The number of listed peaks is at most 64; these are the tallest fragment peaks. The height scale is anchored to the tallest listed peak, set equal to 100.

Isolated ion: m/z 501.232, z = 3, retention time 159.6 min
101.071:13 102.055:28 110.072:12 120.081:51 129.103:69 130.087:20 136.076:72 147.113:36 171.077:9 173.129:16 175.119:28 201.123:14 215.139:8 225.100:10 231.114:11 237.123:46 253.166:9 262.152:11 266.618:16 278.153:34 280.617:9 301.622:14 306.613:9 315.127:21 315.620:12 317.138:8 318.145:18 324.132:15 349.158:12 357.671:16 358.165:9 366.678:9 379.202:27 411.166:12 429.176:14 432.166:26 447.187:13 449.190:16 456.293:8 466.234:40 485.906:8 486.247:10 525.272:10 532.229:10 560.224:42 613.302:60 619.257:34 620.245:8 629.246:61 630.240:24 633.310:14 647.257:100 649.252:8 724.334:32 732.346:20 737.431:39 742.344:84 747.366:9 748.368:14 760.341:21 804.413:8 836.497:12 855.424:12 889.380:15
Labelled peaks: 101.071 is immonium Q; 102.055 is immonium E; 120.081 is immonium F; 129.103 is y1-H2O; 130.087 is y1-NH3; 147.113 is y1; 173.129 is internal-SL-CO; 201.123 is internal-SL; 278.153 is y2; 280.617 is b4++; 315.127 is b5-H2O++; 315.620 is b5-NH3++; 317.138 is b2; 324.132 is b5++; 379.202 is y3; 432.166 is b3; 466.234 is y4; 532.229 is a4; 560.224 is b4; 613.302 is y5; 619.257 is a5; 629.246 is b5-H2O; 647.257 is b5; 724.334 is y6-H2O; 732.346 is a6; 742.344 is y6; 760.341 is b6; 855.424 is y7; 889.380 is b7
First choice: C[Carbamidomethyl]RN[Deamidated]QSLEFSTMK 95%
Mods: carbamidomethylation on C1 and deamidation on N3 | Calculated mass: 1500.6701 Da | Intensity explained: 63% | From protein: A-kinase anchor protein 4 (AKAP4, Q5JQC9) | Protein positions: 460-471 | Observed mass: 1500.674 Da

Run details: Derived from Homo sapiens. The sample: material: ejaculated spermatozoa. The proteins underwent trypsin digestion. How were the ions fragmented? By HCD.